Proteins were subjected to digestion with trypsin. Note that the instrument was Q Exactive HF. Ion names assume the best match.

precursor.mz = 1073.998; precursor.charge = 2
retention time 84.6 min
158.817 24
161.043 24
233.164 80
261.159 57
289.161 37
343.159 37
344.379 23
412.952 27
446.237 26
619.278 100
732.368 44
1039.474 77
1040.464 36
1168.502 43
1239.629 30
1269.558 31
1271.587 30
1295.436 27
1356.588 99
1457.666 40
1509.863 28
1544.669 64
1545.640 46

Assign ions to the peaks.
y2+ 289.161
y5+ 619.278
y6+ 732.368
y9+ 1039.474
y10+ 1168.502
y11+ 1269.558
y12+ 1356.588
y13+ 1457.666
y14+ 1544.669
b2+ 261.159
a2+ 233.164
LND internal 343.159

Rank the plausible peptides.
FILNDSTSTESGYISNENR - firm

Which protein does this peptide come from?
Membrane bound hydrolase (BATR1942_11005, A0ABM5LZ18), residues 363 to 381.

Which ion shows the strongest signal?
The ion at m/z 619.278 is y5+, corresponding to the last 5 residues (SNENR), charge 1+.

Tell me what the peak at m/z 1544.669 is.
The peak at m/z 1544.669 belongs to y14+, i.e. the last 14 residues (STSTESGYISNENR), charge 1+.

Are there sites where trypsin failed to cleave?
The peptide contains none.